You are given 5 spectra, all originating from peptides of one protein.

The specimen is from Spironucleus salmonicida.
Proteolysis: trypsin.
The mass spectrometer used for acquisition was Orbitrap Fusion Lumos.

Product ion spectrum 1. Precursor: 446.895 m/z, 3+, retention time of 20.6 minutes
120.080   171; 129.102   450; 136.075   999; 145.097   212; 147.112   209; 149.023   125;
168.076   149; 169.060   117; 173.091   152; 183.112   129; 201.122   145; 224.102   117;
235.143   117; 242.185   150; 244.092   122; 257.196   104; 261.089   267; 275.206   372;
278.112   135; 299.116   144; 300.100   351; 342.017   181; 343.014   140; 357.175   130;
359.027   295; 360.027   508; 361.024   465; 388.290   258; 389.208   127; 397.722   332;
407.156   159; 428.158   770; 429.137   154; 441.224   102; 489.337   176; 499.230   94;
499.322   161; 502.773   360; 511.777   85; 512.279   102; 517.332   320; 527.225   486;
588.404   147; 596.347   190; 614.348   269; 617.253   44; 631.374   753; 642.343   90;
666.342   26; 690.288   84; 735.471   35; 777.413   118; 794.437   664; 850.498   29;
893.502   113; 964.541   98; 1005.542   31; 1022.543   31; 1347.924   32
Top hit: QGMEVYNELKK, 99%
Marked peaks:
m/z 136.075: immonium Y
m/z 428.158: b4-H2O
m/z 631.374: y5
m/z 794.437: y6
m/z 527.225: b5-H2O
m/z 129.102: y1-H2O
m/z 275.206: y2
m/z 502.773: y8-H2O^2
m/z 300.100: b3-NH3
m/z 397.722: y6^2
m/z 517.332: y4
m/z 614.348: y5-NH3
m/z 261.089: internal-ME
m/z 388.290: y3
m/z 147.112: y1
m/z 499.322: y4-H2O
m/z 407.156: internal-YNE
m/z 429.137: b4-NH3
m/z 242.185: internal-LK
m/z 168.076: b2-H2O
m/z 299.116: b3-H2O
m/z 278.112: internal-YN
m/z 357.175: internal-NEL
m/z 389.208: y6-NH3^2
m/z 244.092: internal-NE
m/z 777.413: y6-NH3
m/z 169.060: b2-NH3
m/z 893.502: y7
m/z 257.196: y2-H2O
m/z 512.279: y8^2 isotope
m/z 511.777: y8^2
m/z 690.288: b6-H2O
m/z 1022.543: y8
Another precursor seems to contribute: TAAENDFVTLKK, 3+, precursor 446.24. Ions: b2 173.091, y4 489.337, y5 588.404, y6 735.471, y7 850.498, y8 964.541

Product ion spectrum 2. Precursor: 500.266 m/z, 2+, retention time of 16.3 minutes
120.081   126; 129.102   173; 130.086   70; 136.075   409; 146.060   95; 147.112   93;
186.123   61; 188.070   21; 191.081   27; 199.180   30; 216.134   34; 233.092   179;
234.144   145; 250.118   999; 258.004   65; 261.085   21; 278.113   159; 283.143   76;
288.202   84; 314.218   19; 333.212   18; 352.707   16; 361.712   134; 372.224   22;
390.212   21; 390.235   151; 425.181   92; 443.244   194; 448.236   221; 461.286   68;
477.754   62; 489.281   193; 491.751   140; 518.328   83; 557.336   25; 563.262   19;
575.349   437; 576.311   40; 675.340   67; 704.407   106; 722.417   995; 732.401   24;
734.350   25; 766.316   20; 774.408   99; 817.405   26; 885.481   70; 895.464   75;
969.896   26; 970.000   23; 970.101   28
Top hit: NYFGKGVSK, 99%
Marked peaks:
m/z 250.118: a2
m/z 722.417: y7
m/z 575.349: y6
m/z 136.075: immonium Y
m/z 443.244: y8^2
m/z 129.102: y1-H2O
m/z 278.113: b2
m/z 390.235: y4
m/z 234.144: y2
m/z 491.751: precursor-NH3^2
m/z 361.712: y7^2
m/z 120.081: immonium F
m/z 704.407: y7-H2O
m/z 147.112: y1
m/z 425.181: b3
m/z 518.328: y5
m/z 130.086: y1-NH3
m/z 885.481: y8
m/z 186.123: internal-GK
m/z 216.134: y2-H2O
m/z 557.336: y6-H2O
m/z 372.224: y4-H2O
m/z 261.085: b2-NH3
m/z 390.212: internal-FGKG
m/z 333.212: y3
m/z 352.707: y7-H2O^2

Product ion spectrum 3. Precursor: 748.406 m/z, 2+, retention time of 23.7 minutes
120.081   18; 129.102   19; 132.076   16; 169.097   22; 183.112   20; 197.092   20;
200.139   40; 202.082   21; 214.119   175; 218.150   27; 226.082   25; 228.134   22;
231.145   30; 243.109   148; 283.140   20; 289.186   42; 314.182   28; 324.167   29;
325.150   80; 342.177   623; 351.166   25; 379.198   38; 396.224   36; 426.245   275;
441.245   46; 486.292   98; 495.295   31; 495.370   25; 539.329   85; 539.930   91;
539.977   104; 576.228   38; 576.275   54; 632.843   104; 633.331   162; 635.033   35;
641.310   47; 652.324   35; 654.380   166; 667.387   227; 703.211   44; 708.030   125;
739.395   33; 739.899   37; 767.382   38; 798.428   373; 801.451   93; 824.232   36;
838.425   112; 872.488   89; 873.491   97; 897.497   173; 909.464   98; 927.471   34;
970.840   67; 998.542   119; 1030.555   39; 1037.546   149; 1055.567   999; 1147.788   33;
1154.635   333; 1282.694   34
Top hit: VNQVGTVMGAIHAAK, 99%
Marked peaks:
m/z 1055.567: y11
m/z 342.177: b3
m/z 798.428: y8
m/z 1154.635: y12
m/z 426.245: y4
m/z 667.387: y7
m/z 214.119: b2
m/z 897.497: y9
m/z 633.331: y13-NH3^2
m/z 1037.546: y11-H2O
m/z 243.109: internal-NQ
m/z 998.542: y10
m/z 632.843: y13-H2O^2
m/z 539.329: y5
m/z 325.150: b3-NH3
m/z 441.245: b4
m/z 289.186: y3
m/z 200.139: y2-H2O
m/z 739.899: precursor-NH3^2
m/z 1282.694: y13
m/z 739.395: precursor-H2O^2
m/z 324.167: b3-H2O
m/z 314.182: a3
m/z 218.150: y2
m/z 228.134: internal-QV
m/z 197.092: b2-NH3
m/z 129.102: y1-H2O

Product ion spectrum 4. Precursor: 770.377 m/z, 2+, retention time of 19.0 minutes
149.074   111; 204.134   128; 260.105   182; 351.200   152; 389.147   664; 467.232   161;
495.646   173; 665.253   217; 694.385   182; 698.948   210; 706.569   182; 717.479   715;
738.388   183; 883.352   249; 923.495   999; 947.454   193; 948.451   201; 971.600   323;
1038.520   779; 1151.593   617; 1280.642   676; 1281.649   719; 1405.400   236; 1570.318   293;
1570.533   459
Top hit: MQELDGTANKTFGK, 99%
Marked peaks:
m/z 923.495: y9
m/z 1038.520: y10
m/z 1281.649: y12 isotope
m/z 1280.642: y12
m/z 389.147: b3
m/z 1151.593: y11
m/z 260.105: b2
m/z 694.385: y6
m/z 351.200: y3
m/z 204.134: y2

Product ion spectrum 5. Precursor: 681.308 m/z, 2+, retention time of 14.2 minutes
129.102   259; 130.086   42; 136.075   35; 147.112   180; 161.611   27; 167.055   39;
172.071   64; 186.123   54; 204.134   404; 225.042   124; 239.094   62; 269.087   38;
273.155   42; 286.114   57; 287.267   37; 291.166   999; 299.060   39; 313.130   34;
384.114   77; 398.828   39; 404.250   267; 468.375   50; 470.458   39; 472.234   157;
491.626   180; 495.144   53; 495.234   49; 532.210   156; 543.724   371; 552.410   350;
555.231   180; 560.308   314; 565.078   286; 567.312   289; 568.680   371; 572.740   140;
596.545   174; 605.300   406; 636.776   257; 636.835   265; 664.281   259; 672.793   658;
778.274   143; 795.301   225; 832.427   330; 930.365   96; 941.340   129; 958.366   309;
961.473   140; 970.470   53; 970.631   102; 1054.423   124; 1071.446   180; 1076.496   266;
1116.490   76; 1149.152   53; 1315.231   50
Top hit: NGNDEHQYISGK, 99%
Marked peaks:
m/z 291.166: y3
m/z 672.793: precursor-NH3^2
m/z 204.134: y2
m/z 832.427: y7
m/z 958.366: b8
m/z 567.312: y5
m/z 404.250: y4
m/z 1076.496: y9
m/z 129.102: y1-H2O
m/z 795.301: b7
m/z 1071.446: b9
m/z 147.112: y1
m/z 472.234: y8-H2O^2
m/z 778.274: b7-NH3
m/z 961.473: y8
m/z 941.340: b8-NH3
m/z 1054.423: b9-NH3
m/z 930.365: a8
m/z 384.114: b4-NH3
m/z 172.071: b2
m/z 286.114: b3
m/z 186.123: y2-H2O
m/z 273.155: y3-H2O
m/z 130.086: y1-NH3
m/z 269.087: b3-NH3
m/z 136.075: immonium Y

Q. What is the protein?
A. phosphopyruvate hydratase (SS50377_18523, V6LEX0).

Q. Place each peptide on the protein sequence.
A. NYFGKGVSK (57-65), MQELDGTANKTFGK (93-106), QGMEVYNELKK (185-195), NGNDEHQYISGK (266-277), VNQVGTVMGAIHAAK (352-366).

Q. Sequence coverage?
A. The protein has 435 residues and they cover 61 of them (14%).